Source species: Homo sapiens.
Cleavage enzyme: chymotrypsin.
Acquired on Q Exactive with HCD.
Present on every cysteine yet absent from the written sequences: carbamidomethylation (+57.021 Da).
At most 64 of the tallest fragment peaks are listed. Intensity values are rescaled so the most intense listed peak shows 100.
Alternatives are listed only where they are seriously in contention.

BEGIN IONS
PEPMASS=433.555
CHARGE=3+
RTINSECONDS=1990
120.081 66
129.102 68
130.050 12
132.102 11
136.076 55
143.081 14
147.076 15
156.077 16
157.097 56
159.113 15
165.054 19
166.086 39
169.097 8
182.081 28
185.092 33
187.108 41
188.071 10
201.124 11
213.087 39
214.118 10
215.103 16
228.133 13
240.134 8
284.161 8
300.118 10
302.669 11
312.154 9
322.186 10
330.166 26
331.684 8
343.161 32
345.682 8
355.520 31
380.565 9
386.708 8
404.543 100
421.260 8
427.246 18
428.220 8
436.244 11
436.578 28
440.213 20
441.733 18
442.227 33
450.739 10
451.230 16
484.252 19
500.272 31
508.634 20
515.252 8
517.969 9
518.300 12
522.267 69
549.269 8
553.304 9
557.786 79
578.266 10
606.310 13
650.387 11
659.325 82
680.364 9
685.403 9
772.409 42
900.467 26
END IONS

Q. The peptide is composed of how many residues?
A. It has 11 residues.

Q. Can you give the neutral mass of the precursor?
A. Evaluating 3 × (m/z − 1.00728) gives 1297.643 Da.

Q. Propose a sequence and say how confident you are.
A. SPDVQIHAERF (prob. 99%)

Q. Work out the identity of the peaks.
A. 120.081 = imm(F) | 157.097 = a2 | 166.086 = y1 | 185.092 = b2 | 187.108 = int DV-CO | 213.087 = int PD | 215.103 = int DV | 228.133 = int VQ | 300.118 = b3 | 312.154 = int PDV | 322.186 = y2 | 330.166 = y5++ | 343.161 = int DVQ | 386.708 = y6++ | 404.543 = y10+++ | 440.213 = int PDVQ | 441.733 = y7-H2O++ | 442.227 = y7-NH3++ | 450.739 = y7++ | 451.230 = y3 | 500.272 = y8++ | 522.267 = y4 | 549.269 = y9-NH3++ | 557.786 = y9++ | 606.310 = y10++ | 659.325 = y5 | 772.409 = y6 | 900.467 = y7